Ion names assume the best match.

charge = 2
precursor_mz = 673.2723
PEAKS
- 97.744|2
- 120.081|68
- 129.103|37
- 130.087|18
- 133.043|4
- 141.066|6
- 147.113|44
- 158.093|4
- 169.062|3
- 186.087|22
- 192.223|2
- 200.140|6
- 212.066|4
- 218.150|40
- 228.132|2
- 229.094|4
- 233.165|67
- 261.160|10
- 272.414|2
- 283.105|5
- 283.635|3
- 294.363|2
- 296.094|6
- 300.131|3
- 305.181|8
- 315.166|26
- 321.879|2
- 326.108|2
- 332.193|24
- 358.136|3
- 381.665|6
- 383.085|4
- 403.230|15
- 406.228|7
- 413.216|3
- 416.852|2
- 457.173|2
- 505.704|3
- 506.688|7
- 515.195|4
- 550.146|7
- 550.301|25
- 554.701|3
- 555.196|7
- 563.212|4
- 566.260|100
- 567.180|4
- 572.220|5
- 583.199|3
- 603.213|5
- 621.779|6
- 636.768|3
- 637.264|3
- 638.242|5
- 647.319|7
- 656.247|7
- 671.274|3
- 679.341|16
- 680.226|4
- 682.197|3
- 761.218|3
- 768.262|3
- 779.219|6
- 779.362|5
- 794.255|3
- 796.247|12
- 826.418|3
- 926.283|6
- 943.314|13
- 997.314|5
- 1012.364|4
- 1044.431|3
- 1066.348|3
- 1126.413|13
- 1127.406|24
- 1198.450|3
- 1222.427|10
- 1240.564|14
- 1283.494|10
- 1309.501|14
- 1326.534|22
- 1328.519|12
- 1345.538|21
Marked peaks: imm F 120.081, y1-H2O 129.103, y1-NH3 130.087, y1 147.113, a2 158.093, b2-NH3 169.062, b2 186.087, y2-H2O 200.140, y2 218.150, internal NN 229.094, b3-NH3 283.105, b3 300.131, y3-NH3 315.166, y3 332.193, y4 403.230, y9-NH3++ 515.195, b5-NH3 550.146, y5 550.301, b5 567.180, y10-NH3++ 572.220, y6-NH3 647.319, b6 682.197, b7-NH3 779.219, y7 779.362, b7 796.247, b8-NH3 926.283, b8 943.314, b9-NH3 997.314, precursor 1345.538
Call: ANNNEDNFANAK plus an aluminium ion in place of three protons (+23.958 Da), site not determined, probability 0.90
Protein: Tetratricopeptide TPR_2 repeat protein (Fjoh_2585, A5FGQ1) | Residues: 196-207 | Protein's organism: Flavobacterium johnsoniae | Measured neutral mass: 1344.530 Da

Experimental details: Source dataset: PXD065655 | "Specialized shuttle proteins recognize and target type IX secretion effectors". Sample organism: Flavobacterium johnsoniae. Conditions of this sample: strain: CJ1827 (streptomycin-resistant derivative of ATCC 17061); material: cell lysate; medium: Casitone Yeast Extract (CYE); extract: anti-GFP co-immunoprecipitation after DSSO cross-linking. The peptides come from proteins digested with trypsin. The mass spectrometer was Q Exactive Plus. Charge deconvolution was applied to those fragments whose charge was readable.